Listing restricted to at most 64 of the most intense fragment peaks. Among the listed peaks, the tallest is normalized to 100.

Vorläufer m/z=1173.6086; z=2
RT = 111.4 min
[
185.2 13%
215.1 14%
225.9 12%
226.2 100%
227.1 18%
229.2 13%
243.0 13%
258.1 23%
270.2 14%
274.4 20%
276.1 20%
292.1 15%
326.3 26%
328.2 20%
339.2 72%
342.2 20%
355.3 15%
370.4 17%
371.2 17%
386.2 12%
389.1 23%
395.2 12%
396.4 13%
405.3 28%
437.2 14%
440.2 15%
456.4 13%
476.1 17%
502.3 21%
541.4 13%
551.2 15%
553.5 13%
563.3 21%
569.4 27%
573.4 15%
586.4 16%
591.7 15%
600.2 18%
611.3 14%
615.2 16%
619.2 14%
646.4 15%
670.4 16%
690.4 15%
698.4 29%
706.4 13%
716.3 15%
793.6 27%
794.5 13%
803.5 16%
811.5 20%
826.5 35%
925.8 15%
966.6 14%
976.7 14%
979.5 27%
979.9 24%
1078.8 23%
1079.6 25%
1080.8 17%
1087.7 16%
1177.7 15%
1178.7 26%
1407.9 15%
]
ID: PQITEEQLETVVADFSGLLEK
ID confidence: very strong
Runners-up: nothing close
Molecular formula: C104H168N24O37; Precursor error: +1.0 ppm; Explained intensity: 44%; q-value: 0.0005; Residues whose order the peaks leave open: P1-Q2, E9-T10, A13-D14, S16-G17, E20-K21
Assignments:
mz,ion
276.1,y2
389.1,y3
502.3,y4
646.4,y6
793.6,y7
979.5,y9
1078.8,y10
1177.7,y11
1407.9,y13
226.2,b2
339.2,b3
440.2,b4
569.4,b5
698.4,b6
826.5,b7
258.1,y2-H2O
371.2,y3-H2O
551.2,b5-H2O
670.4,a6
541.4,a5 or y5-H2O
794.5,y7 M+1

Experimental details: Proteolysis was carried out with trypsin. Fragmentation type: HCD. The fragment scans are low resolution (about ±0.5 m/z).